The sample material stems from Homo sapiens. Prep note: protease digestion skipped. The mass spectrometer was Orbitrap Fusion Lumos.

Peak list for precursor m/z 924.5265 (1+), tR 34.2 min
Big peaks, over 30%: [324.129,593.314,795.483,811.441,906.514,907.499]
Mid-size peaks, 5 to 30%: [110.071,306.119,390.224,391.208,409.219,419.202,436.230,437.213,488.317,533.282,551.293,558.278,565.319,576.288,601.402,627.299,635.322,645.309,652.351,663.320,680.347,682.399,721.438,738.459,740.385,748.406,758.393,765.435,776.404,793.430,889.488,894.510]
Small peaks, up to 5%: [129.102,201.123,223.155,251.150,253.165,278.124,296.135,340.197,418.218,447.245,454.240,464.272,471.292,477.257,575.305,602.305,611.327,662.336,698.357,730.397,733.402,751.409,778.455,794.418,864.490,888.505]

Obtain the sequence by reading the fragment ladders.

Neutral precursor mass: 923.519 Da, from m/z 924.5265 at charge 1+.

y series, C-terminal end first, starting from the mass of water plus a proton (19.018):
y ion 488.317: +469.299 = an unresolved gap
y ion 601.402: +113.085 = L/I
y ion 738.459: +137.057 = H
y ion 795.483: +57.024 = G
Remaining mass between the last y ion and MH+: 129.04 = E

From a start of one proton (1.007), the b ions read from the N-terminal end:
b ion 324.129: +323.122 = a gap that could be H + W
b ion 437.213: +113.084 = L/I
b ion 593.314: +156.101 = R
b ion 680.347: +87.033 = S
b ion 793.430: +113.083 = L/I
Remaining mass between the last b ion and MH+ - H2O: 113.09 = L/I

The assignment is EGHLRSIL, and calculation gives its mass as 923.519 Da. The mass differences alone cannot distinguish L from I.

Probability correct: 99%
Annotated peaks:
110.071	immonium H
201.123	int SI
223.155	int HL-CO
251.150	int HL
296.135	a3
324.129	b3
409.219	a4
419.202	b4-H2O
437.213	b4
464.272	int GHLR
471.292	y4-NH3
488.317	y4
565.319	a5
575.305	b5-H2O
576.288	b5-NH3
593.314	b5
601.402	y5
652.351	a6
662.336	b6-H2O
663.320	b6-NH3
680.347	b6
721.438	y6-NH3
738.459	y6
765.435	a7
776.404	b7-NH3
778.455	y7-NH3
793.430	b7
795.483	y7
906.514	precursor-H2O
907.499	precursor-NH3